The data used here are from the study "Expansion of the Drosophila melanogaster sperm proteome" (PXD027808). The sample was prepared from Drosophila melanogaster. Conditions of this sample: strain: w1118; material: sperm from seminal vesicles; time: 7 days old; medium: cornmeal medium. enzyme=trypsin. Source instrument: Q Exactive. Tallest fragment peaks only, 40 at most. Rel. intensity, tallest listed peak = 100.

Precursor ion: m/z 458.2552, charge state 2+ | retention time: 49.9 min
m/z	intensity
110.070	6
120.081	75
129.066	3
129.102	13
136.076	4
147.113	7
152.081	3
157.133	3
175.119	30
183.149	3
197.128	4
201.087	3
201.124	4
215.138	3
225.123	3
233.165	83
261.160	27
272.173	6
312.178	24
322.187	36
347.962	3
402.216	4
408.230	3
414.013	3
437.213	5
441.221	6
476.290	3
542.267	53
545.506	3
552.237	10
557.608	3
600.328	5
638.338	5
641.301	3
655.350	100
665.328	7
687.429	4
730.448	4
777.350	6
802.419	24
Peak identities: 175.119 y_1; 312.178 y_2; 441.221 y_3; 542.267 y_4; 655.350 y_5; 802.419 y_6; 261.160 b_2; 233.165 a_2; 197.128 LT-18 internal; 215.138 LT internal; 110.070 immonium H; 120.081 immonium F
Likeliest peptide: LFLTEHR
Reliability: 99%
Formula: C42H66N12O11; Monoisotopic mass: 914.4974 Da; Explained intensity: 73%; Backbone bonds with an ion: 6 of 6; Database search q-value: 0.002; Precursor neutral mass: 914.496 Da